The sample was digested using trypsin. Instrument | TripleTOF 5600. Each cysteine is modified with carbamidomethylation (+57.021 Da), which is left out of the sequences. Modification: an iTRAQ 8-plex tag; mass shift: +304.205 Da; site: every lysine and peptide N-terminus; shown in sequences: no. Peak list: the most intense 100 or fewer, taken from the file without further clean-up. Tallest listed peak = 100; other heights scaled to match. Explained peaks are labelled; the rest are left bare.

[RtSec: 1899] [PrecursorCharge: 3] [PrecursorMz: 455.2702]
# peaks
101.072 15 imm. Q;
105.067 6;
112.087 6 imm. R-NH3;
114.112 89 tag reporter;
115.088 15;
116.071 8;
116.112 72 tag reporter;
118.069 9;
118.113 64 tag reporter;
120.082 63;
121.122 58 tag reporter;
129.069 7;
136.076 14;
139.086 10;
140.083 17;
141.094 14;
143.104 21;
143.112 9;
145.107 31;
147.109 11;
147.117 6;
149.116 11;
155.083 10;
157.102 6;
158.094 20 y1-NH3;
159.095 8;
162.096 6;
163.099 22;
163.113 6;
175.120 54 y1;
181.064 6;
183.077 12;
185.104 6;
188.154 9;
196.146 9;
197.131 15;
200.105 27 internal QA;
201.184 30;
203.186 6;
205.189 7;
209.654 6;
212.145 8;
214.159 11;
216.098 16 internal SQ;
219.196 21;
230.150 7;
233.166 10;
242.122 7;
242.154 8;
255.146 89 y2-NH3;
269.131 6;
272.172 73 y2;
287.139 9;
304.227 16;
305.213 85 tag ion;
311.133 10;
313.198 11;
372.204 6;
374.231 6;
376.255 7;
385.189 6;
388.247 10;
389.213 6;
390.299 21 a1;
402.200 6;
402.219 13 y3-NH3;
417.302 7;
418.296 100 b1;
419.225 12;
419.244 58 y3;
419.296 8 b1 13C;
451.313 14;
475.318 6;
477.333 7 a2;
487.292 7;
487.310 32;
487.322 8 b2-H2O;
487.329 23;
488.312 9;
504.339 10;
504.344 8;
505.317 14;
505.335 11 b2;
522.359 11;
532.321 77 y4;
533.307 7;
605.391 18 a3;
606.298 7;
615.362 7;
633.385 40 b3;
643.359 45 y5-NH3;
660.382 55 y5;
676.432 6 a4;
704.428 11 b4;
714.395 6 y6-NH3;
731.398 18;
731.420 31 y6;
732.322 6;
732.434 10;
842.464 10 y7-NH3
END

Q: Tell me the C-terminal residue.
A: Arginine, i.e. R.

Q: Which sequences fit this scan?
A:
1. LSQAQLFPR (0.99)